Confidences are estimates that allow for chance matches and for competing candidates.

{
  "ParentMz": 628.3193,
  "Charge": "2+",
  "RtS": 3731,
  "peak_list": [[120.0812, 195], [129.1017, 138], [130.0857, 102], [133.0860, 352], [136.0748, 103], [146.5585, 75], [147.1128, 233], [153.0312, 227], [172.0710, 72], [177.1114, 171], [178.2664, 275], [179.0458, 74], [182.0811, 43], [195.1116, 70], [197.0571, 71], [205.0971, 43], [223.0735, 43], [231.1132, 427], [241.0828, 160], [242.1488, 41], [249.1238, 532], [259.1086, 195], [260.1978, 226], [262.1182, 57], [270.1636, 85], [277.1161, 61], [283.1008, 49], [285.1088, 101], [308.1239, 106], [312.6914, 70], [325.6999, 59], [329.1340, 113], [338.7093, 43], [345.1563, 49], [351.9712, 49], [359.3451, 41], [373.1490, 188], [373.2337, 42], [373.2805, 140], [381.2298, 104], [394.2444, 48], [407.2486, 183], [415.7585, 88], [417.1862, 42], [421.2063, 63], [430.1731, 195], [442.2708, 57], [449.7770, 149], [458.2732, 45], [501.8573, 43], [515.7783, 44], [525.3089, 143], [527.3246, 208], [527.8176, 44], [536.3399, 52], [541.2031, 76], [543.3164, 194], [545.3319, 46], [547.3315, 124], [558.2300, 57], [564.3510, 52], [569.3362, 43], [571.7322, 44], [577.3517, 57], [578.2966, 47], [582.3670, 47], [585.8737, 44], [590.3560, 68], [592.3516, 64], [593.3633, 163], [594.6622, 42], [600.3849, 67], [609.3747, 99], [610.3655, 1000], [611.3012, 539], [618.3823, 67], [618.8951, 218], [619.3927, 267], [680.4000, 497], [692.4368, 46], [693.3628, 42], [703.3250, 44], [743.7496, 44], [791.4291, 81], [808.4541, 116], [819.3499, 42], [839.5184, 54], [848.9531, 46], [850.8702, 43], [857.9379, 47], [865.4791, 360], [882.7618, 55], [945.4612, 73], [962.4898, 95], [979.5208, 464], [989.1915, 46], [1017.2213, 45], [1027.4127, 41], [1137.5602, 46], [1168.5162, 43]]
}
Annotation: 249.1238 (a2), 680.4000 (y6), 979.5208 (y9), 865.4791 (y8), 147.1128 (y1), 260.1978 (y2), 259.1086 (b2-H2O), 120.0812 (immonium F), 430.1731 (b4-H2O), 373.1490 (b3-H2O), 593.3633 (y5), 373.2805 (y3), 129.1017 (y1-H2O), 808.4541 (y7), 308.1239 (internal-SGY), 136.0748 (immonium Y), 130.0857 (y1-NH3), 962.4898 (y9-NH3), 791.4291 (y7-NH3), 421.2063 (internal-SGYL), 277.1161 (b2), 558.2300 (b5-H2O), 536.3399 (y4)
Best match: EFNGQSGYLLK
Certainty: high
Close rivals: -
Formula: C57H86N14O18
Calculated monoisotopic mass: 1254.6245 Da
Mass error: -0.3 ppm
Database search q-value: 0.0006

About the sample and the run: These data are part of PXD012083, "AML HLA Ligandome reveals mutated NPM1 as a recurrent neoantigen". The sample derives from Homo sapiens. The sample: clinical group: acute myeloid leukemia; extract: HLA-bound peptides (immunoprecipitation). No protease digestion was performed before the peptides were measured. Fragmentation | HCD.